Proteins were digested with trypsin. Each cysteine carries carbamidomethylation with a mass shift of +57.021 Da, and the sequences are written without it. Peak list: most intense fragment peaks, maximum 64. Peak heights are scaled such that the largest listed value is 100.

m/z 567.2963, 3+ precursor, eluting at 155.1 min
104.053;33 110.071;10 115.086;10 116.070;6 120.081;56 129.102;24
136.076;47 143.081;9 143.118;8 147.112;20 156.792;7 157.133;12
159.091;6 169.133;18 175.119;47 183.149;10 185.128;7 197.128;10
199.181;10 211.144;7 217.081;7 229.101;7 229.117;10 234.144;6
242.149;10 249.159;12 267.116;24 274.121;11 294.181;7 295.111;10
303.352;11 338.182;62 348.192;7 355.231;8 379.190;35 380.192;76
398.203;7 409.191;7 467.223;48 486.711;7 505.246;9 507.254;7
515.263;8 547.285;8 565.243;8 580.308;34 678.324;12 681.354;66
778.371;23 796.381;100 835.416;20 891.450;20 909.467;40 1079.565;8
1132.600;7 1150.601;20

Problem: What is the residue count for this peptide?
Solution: Residue count: 15.

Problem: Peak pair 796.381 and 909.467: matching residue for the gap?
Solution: The two peaks differ by 113.086; this matches leucine or isoleucine (L/I), residue mass 113.084.

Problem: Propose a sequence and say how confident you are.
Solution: AAMYIAGLIDTLEYR
Confidence in the match: confident, 99%
Other contenders: none in contention

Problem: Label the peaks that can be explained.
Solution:
m/z 175.119: y1
m/z 338.182: y2
m/z 467.223: y3
m/z 580.308: y4
m/z 681.354: y5
m/z 796.381: y6
m/z 909.467: y7
m/z 1079.565: y9
m/z 1150.601: y10
m/z 143.081: b2
m/z 274.121: b3
m/z 678.324: b7
m/z 778.371: y6-H2O
m/z 891.450: y7-H2O
m/z 1132.600: y10-H2O
m/z 115.086: a2
m/z 157.133: int. IA-CO
m/z 185.128: int. IA
m/z 217.081: int. DT
m/z 229.117: int. ID
m/z 242.149: int. IAG
m/z 267.116: int. MY-CO
m/z 295.111: int. MY
m/z 348.192: int. YIA
m/z 355.231: int. IAGL
m/z 104.053: imm. M
m/z 136.076: imm. Y